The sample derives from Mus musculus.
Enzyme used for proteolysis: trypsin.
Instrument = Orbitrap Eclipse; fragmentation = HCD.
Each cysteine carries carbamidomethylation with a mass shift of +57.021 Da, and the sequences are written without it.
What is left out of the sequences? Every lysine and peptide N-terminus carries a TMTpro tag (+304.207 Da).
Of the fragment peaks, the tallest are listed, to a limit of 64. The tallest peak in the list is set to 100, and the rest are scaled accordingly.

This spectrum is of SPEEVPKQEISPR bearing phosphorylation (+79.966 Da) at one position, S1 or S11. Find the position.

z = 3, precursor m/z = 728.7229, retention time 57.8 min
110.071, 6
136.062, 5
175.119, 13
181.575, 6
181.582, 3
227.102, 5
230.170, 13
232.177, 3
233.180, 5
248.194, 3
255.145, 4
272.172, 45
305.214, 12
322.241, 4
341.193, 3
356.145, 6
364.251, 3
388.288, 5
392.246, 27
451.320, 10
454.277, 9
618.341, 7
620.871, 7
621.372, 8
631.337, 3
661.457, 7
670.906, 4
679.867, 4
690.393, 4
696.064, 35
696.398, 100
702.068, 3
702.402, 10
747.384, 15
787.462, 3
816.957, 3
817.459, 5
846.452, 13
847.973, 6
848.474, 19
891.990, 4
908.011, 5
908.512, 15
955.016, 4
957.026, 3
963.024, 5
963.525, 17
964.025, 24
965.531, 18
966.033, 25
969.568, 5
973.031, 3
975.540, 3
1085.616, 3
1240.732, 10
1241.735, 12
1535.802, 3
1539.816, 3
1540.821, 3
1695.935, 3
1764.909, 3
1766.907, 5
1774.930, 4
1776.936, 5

S11 bears the modification, and the peptide is SPEEVPKQEIS[+79.9663]PR. On the basis of b1 at 392.246, b4 at 747.384 and b5 at 846.452, the site that fits is S11, not S1.

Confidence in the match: almost certain
Annotated peaks:
y1	175.119
y2-NH3	255.145
y2	272.172
cleaved tag	305.214
y3-H3PO4	341.193
int PEE	356.145
a1	364.251
b1	392.246
y4-H3PO4	454.277
b3	618.341
y8-H3PO4++	620.871
y8-H3PO4++ M+1	621.372
prec-H3PO4+++	696.064
b4	747.384
int PKQE	787.462
b9++	816.957
b9++ M+1	817.459
b5	846.452
y12-H3PO4++	847.973
b11-H3PO4++	908.011
y8-H3PO4	1240.732
y8-H3PO4 M+1	1241.735